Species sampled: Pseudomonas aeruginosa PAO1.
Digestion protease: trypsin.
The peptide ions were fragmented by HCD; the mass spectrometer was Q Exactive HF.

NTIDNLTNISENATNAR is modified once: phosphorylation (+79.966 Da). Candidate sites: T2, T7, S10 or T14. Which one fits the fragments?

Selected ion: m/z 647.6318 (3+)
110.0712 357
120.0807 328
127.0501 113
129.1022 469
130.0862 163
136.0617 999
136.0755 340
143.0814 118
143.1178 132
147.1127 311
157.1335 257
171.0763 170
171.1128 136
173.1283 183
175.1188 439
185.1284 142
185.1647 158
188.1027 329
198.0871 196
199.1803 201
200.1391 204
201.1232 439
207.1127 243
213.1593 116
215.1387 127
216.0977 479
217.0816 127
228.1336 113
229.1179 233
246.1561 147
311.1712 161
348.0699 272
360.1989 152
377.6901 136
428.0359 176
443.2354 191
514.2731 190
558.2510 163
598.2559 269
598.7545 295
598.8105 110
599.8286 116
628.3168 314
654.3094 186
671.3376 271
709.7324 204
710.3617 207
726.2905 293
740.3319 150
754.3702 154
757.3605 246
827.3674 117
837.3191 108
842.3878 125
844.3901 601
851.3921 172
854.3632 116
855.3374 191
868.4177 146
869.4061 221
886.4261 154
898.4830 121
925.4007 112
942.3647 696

It sits on T14: NTIDNLTNISENAT(+79.97)NAR. Fits T14, not S10: y_6 at 726.2905 and y_7 at 855.3374. The observation of y_6 at 726.2905, y_7 at 855.3374 and y_8 at 942.3647 is consistent with T14 and inconsistent with T7. The observation of b_2 at 216.0977, y_6 at 726.2905 and y_8 at 942.3647 is consistent with T14 and inconsistent with T2.

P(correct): 99%
Marked peaks:
m/z 173.1283: IS-28 internal
m/z 175.1188: y_1
m/z 188.1027: a_2
m/z 198.0871: b_2-18
m/z 200.1391: NL-28 internal
m/z 201.1232: IS internal
m/z 215.1387: TI internal
m/z 216.0977: b_2
m/z 217.0816: SE internal
m/z 228.1336: NL internal
m/z 229.1179: ID internal
m/z 246.1561: y_2
m/z 311.1712: b_3-18
m/z 360.1989: y_3
m/z 443.2354: y_4-98
m/z 514.2731: y_5-98
m/z 558.2510: b_5
m/z 628.3168: y_6-98
m/z 654.3094: b_6-17
m/z 671.3376: b_6
m/z 726.2905: y_6
m/z 740.3319: y_13-18^2
m/z 754.3702: b_7-18
m/z 757.3605: y_7-98
m/z 837.3191: y_7-18
m/z 844.3901: y_8-98
m/z 855.3374: y_7
m/z 868.4177: b_8-18
m/z 869.4061: b_8-17
m/z 886.4261: b_8
m/z 942.3647: y_8